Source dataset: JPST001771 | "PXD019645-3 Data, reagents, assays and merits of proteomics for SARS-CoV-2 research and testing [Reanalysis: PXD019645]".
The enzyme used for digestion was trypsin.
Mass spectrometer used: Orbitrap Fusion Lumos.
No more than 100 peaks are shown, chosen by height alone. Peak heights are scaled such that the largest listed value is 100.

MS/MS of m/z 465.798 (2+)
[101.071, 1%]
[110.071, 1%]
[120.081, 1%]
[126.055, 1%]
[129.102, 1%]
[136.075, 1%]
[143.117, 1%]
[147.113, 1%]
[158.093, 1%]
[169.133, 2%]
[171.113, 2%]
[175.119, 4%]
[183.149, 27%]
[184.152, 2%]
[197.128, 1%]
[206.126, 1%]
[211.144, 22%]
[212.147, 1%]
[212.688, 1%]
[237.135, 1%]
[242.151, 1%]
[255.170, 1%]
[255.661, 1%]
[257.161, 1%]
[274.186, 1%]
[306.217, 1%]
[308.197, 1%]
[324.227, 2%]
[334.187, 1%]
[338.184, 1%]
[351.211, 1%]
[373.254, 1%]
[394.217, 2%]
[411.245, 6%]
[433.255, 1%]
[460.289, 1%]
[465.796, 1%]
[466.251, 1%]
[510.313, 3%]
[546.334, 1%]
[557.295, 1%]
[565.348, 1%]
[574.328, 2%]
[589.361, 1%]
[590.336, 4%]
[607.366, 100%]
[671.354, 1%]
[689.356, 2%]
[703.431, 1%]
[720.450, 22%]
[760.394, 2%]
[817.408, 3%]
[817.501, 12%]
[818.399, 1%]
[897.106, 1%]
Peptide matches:
- LPLPVHVR 99%
PTMs: none | Formula: C44H75N13O9 | Calculated monoisotopic mass: 929.5811 Da | Matched intensity: 91% | Neutral mass: 929.581 Da | Residues the ladder does not order: none
Identified fragments: 110.071 imm H, 158.093 y1-NH3, 169.133 internal-PV-CO, 175.119 y1, 183.149 a2, 184.152 a2 isotope, 197.128 internal-PV, 211.144 b2, 212.147 b2 isotope, 237.135 internal-VH, 255.661 y4 2+, 257.161 y2-NH3, 274.186 y2, 306.217 b3-H2O, 308.197 internal-PLP, 324.227 b3, 334.187 internal-PVH, 394.217 y3-NH3, 411.245 y3, 433.255 internal-PVHV, 465.796 precursor 2+, 510.313 y4, 590.336 y5-NH3, 607.366 y5, 720.450 y6, 817.501 y7